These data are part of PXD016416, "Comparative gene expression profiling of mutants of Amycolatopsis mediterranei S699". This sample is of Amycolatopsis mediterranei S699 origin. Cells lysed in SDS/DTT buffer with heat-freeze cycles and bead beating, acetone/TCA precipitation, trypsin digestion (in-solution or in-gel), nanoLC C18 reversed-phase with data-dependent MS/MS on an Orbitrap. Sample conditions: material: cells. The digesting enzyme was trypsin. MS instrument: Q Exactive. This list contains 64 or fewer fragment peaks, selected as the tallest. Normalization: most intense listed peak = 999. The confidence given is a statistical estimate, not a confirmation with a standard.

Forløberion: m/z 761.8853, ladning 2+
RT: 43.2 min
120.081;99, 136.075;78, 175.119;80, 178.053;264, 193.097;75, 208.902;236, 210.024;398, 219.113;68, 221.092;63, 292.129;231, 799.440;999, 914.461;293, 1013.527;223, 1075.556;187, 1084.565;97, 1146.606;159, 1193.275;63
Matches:
* GYAFAVDPSQQLAR [0.99]
Modifications: none
Explained intensity: 64%
Bond coverage: 7 of 13
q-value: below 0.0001
Protein match: Adenosine kinase (RAM_11155, A0A9R0U7K0)
Location: 159-172
Species: Amycolatopsis mediterranei
Order not fixed by the main ion series: G1-Y2, P8-A13
Explained peaks: {"799.44": "y7", "914.46": "y8", "292.13": "b3", "1013.53": "y9", "120.08": "Imm-F", "1084.57": "y10", "175.12": "y1", "136.08": "Imm-Y", "193.10": "a2", "219.11": "internal-AF", "221.09": "b2"}